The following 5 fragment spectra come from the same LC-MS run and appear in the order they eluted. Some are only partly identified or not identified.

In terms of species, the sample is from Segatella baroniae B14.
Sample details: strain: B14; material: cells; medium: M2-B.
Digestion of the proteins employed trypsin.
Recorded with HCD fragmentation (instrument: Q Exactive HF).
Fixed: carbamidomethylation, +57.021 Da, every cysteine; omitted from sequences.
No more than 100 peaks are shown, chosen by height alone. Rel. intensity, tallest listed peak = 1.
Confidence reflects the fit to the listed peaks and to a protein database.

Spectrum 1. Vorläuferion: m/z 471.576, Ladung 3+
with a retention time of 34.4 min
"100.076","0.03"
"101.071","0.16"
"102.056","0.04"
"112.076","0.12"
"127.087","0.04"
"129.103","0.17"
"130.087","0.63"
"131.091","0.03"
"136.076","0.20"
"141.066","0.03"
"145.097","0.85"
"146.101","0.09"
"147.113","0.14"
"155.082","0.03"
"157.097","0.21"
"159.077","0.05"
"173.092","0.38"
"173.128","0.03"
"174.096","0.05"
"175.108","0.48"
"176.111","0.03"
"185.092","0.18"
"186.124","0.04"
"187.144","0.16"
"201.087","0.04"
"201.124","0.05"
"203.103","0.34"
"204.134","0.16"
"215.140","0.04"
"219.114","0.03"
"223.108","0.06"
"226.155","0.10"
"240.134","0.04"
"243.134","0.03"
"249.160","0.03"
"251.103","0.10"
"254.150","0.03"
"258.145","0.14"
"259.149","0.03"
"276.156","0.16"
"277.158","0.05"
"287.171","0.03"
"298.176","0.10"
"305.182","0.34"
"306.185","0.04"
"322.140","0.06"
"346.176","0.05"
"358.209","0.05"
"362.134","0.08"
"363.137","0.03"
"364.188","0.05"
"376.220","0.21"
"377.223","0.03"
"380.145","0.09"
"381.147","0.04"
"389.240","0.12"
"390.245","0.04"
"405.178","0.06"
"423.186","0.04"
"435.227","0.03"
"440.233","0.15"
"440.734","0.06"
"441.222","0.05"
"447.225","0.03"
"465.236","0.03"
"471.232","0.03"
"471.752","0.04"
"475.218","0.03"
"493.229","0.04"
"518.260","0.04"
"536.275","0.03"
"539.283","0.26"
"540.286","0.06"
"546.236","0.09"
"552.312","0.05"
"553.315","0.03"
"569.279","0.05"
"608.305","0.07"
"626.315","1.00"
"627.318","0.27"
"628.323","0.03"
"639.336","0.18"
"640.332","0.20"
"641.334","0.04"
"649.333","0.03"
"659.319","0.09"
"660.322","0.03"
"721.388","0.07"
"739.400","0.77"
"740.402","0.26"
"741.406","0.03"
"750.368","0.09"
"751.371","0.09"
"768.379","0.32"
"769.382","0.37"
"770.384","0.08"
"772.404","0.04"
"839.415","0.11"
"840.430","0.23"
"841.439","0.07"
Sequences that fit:
- MREEILAQHER isolated at M+1 (about even)
Annotation: [(441.222, "y3"), (569.279, "y4"), (546.236, "b4"), (659.319, "b5"), (772.404, "b6"), (465.236, "p-H2O+++"), (101.071, "imm Q"), (102.056, "imm E"), (660.322, "b5 13C")]

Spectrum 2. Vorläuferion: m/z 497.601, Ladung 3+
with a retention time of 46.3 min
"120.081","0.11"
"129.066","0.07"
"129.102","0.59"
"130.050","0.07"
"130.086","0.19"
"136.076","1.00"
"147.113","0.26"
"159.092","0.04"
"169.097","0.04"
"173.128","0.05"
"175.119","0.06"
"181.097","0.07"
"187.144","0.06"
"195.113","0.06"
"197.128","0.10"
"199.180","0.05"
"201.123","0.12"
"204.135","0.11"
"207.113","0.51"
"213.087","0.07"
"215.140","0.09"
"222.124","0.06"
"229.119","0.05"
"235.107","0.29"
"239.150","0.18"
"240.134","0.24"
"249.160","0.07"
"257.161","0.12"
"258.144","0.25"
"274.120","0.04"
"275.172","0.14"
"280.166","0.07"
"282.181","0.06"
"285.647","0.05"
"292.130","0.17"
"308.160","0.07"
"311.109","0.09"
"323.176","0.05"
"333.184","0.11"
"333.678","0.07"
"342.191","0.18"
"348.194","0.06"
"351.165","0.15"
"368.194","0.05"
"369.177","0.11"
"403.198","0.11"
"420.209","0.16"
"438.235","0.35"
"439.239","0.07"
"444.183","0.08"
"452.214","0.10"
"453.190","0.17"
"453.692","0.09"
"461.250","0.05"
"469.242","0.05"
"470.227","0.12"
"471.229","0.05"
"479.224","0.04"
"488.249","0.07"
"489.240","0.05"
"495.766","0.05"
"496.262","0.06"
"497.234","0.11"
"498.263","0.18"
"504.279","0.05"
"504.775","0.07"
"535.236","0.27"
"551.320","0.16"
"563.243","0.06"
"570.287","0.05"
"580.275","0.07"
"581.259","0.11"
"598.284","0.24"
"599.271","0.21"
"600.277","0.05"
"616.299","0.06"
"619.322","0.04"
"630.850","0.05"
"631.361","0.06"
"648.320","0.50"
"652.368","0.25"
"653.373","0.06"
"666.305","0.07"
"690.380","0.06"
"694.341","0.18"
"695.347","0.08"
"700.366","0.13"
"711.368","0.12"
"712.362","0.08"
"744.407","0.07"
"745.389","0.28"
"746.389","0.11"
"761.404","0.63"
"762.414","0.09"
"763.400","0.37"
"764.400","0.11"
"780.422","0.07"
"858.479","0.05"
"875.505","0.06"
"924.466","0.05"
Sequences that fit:
- QKET(-h2o)ELQTLYQK (about even)
- QKE(-h2o)TELQTLYQK (about even)
Annotation for the leading candidate: [(147.113, "y1"), (275.172, "y2"), (438.235, "y3"), (551.320, "y4"), (652.368, "y5"), (780.422, "y6"), (257.161, "b2"), (469.242, "b4"), (598.284, "b5"), (711.368, "b6"), (129.102, "y1-H2O"), (130.086, "y1-NH3"), (258.144, "y2-NH3"), (763.400, "y6-NH3"), (875.505, "y7-H2O"), (239.150, "b2-H2O"), (240.134, "b2-NH3"), (120.081, "b2-H2O++"), (368.194, "b3-H2O"), (369.177, "b3-NH3"), (452.214, "b4-NH3"), (580.275, "b5-H2O"), (581.259, "b5-NH3"), (694.341, "b6-NH3"), (570.287, "a5"), (470.227, "int. KET(-h2o)E"), (136.076, "imm Y"), (439.239, "y3 13C"), (471.229, "int. KET(-h2o)E 13C"), (653.373, "y5 13C"), (695.347, "b6-NH3 13C"), (764.400, "y6-NH3 13C")]

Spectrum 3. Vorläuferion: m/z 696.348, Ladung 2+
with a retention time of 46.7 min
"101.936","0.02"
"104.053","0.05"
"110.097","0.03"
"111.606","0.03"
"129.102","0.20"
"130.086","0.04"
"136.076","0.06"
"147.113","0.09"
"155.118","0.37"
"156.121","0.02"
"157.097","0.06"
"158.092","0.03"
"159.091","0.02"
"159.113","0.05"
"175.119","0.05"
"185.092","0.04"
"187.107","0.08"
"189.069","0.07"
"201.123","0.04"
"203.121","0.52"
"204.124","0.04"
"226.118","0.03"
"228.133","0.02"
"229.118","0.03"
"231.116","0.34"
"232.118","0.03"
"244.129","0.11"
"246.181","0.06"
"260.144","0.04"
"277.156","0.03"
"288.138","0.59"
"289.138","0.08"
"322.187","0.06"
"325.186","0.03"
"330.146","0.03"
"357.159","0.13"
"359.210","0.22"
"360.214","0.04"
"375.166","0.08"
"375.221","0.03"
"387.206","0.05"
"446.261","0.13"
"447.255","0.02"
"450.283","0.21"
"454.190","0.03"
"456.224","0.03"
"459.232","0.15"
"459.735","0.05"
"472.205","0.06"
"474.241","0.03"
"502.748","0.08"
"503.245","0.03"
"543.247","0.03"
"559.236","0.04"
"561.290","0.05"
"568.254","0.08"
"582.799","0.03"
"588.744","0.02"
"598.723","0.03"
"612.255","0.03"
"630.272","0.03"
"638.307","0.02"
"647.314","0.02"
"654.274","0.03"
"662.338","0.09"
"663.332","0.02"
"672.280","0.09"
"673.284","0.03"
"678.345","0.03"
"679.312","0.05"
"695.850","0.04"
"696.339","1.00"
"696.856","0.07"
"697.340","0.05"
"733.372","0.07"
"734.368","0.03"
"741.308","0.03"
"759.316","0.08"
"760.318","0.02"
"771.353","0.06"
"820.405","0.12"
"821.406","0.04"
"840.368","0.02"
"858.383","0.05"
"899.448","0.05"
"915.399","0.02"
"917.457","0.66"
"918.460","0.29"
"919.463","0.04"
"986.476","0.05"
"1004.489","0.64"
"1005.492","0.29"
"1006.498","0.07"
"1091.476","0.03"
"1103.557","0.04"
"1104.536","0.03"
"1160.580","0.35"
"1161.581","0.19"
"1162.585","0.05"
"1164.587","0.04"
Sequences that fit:
- VMGVSPSATDAEVK isolated at M+1 (almost certain)
Annotation: [(147.113, "y1"), (246.181, "y2"), (375.221, "y3"), (446.261, "y4"), (561.290, "y5"), (662.338, "y6"), (733.372, "y7"), (820.405, "y8"), (917.457, "y9"), (459.232, "y9++"), (1004.489, "y10"), (502.748, "y10++"), (1103.557, "y11"), (1160.580, "y12"), (231.116, "b2"), (288.138, "b3"), (387.206, "b4"), (474.241, "b5"), (129.102, "y1-H2O"), (130.086, "y1-NH3"), (899.448, "y9-H2O"), (986.476, "y10-H2O"), (456.224, "b5-H2O"), (203.121, "a2"), (260.144, "a3"), (359.210, "a4"), (695.850, "p++"), (157.097, "int. GV"), (159.113, "int. VS-CO"), (185.092, "int. SP"), (187.107, "int. VS"), (189.069, "int. MG"), (201.123, "int. EV-CO"), (226.118, "int. GVS-H2O"), (229.118, "int. EV"), (244.129, "int. GVS"), (375.166, "int. MGVS"), (472.205, "int. PSATD"), (104.053, "imm M"), (204.124, "a2 13C"), (232.118, "b2 13C"), (289.138, "b3 13C"), (360.214, "a4 13C"), (459.735, "y9++ 13C"), (734.368, "y7 13C"), (821.406, "y8 13C"), (918.460, "y9 13C"), (919.463, "y9 13C2"), (1005.492, "y10 13C"), (1006.498, "y10 13C2"), (1161.581, "y12 13C"), (1162.585, "y12 13C2")]

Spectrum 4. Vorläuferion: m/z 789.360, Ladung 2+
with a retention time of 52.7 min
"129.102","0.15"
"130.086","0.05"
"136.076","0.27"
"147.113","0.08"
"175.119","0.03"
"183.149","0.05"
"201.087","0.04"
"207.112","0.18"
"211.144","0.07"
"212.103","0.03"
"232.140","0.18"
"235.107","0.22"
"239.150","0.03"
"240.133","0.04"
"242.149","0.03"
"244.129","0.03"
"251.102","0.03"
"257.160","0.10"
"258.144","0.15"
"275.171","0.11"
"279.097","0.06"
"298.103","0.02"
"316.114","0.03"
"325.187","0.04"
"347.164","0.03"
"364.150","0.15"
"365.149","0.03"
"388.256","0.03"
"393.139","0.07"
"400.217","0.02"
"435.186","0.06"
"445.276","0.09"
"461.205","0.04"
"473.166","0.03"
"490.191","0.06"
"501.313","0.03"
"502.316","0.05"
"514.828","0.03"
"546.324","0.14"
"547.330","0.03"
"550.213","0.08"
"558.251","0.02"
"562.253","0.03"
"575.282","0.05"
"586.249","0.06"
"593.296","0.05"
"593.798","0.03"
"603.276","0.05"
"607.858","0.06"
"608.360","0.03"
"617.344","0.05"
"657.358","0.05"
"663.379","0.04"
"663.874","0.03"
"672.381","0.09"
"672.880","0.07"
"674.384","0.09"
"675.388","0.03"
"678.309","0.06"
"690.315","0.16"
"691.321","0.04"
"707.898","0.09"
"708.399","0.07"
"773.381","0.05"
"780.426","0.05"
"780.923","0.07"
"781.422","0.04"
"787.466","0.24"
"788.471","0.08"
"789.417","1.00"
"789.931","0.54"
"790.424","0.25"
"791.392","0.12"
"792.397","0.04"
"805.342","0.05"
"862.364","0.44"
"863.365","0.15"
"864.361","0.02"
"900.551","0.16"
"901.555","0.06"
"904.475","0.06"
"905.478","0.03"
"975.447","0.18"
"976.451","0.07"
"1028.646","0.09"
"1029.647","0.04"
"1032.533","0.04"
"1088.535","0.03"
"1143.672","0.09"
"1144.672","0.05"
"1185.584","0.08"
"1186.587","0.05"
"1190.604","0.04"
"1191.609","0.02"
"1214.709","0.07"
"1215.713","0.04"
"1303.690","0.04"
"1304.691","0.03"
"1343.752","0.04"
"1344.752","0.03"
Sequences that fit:
- YDNPLIGDGATNN(deam)GR (almost certain)
Annotation: [(175.119, "y1"), (232.140, "y2"), (347.164, "y3"), (461.205, "y4"), (562.253, "y5"), (690.315, "y7"), (805.342, "y8"), (862.364, "y9"), (975.447, "y10"), (1088.535, "y11"), (1185.584, "y12"), (593.296, "y12++"), (279.097, "b2"), (393.139, "b3"), (490.191, "b4"), (603.276, "b5"), (773.381, "b7"), (473.166, "b4-NH3"), (586.249, "b5-NH3"), (251.102, "a2"), (575.282, "a5"), (325.187, "int. NPL"), (136.076, "imm Y"), (593.798, "y12++ 13C"), (691.321, "y7 13C"), (863.365, "y9 13C"), (864.361, "y9 13C2"), (976.451, "y10 13C"), (1186.587, "y12 13C")]

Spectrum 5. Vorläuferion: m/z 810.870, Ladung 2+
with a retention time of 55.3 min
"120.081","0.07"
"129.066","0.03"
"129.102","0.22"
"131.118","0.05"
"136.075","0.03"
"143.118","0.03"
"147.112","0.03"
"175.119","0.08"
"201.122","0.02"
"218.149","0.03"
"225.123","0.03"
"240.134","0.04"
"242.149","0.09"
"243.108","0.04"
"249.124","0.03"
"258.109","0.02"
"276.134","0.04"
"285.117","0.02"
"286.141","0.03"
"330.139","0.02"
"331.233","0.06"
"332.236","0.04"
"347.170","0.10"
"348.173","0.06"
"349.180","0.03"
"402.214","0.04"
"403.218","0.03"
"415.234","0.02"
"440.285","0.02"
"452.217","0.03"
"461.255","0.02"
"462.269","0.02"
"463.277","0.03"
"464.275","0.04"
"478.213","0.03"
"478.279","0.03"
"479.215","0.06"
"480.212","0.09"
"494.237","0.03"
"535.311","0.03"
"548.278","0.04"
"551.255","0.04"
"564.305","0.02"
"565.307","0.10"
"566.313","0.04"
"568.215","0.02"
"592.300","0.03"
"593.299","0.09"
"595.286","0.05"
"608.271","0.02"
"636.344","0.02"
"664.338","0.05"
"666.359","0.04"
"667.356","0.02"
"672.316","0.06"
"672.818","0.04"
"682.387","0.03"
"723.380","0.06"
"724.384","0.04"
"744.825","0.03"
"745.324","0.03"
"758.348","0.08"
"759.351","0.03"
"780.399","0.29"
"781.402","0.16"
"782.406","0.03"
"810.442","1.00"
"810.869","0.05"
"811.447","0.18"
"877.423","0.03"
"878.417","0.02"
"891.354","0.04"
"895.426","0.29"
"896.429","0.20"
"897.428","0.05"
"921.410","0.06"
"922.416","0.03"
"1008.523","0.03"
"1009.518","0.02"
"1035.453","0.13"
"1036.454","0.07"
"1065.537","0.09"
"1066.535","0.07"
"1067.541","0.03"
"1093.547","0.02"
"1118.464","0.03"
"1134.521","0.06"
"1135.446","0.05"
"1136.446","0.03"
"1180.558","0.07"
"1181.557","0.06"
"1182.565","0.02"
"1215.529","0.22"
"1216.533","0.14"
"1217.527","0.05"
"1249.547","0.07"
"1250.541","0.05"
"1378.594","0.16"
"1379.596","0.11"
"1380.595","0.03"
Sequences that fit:
- IQEDVNYYTSMTR isolated at M+1 (almost certain)
Annotation: [(175.119, "y1"), (494.237, "y4"), (595.286, "y5"), (758.348, "y6"), (921.410, "y7"), (1035.453, "y8"), (1134.521, "y9"), (1249.547, "y10"), (1378.594, "y11"), (242.149, "b2"), (744.825, "y12-H2O++"), (225.123, "b2-NH3"), (136.075, "imm Y"), (745.324, "y12-H2O++ 13C"), (759.351, "y6 13C"), (922.416, "y7 13C"), (1036.454, "y8 13C"), (1250.541, "y10 13C"), (1379.596, "y11 13C"), (1380.595, "y11 13C2")]